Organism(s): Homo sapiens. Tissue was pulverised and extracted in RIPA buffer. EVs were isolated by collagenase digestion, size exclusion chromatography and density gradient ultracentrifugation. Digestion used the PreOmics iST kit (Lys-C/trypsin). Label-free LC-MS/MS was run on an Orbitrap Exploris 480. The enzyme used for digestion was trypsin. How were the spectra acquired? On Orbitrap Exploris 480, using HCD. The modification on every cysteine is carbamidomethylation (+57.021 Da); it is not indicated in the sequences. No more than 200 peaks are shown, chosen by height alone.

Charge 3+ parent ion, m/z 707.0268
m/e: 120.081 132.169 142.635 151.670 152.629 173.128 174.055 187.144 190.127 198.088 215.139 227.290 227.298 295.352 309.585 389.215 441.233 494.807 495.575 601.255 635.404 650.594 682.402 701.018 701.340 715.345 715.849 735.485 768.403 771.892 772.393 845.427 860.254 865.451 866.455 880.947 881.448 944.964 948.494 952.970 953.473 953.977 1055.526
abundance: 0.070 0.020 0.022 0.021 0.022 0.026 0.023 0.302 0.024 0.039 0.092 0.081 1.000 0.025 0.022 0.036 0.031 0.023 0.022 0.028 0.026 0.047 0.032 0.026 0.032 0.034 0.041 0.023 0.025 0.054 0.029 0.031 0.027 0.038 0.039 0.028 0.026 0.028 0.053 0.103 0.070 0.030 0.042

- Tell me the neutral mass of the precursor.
  2118.059 Da, found by subtracting 1.00728 from the m/z and multiplying the difference by 3.

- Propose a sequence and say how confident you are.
  TLGSAFLNIM(ox)W(kyn)PHEIANGK
Probability correct: 90%

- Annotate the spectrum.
  389.215 (y(4)) | 768.403 (y(7)) | 865.451 (y(8)) | 1055.526 (y(9)) | 715.345 (y(12)^2) | 771.892 (y(13)^2) | 845.427 (y(14)^2) | 880.947 (y(15)^2) | 952.970 (y(17)^2) | 215.139 (b(2)) | 187.144 (a(2)) | 701.018 (prec-18^3) | 120.081 (immonium F) | 715.849 (y(12)^2 13C) | 772.393 (y(13)^2 13C) | 866.455 (y(8) 13C) | 881.448 (y(15)^2 13C) | 953.473 (y(17)^2 13C) | 953.977 (y(17)^2 13C2)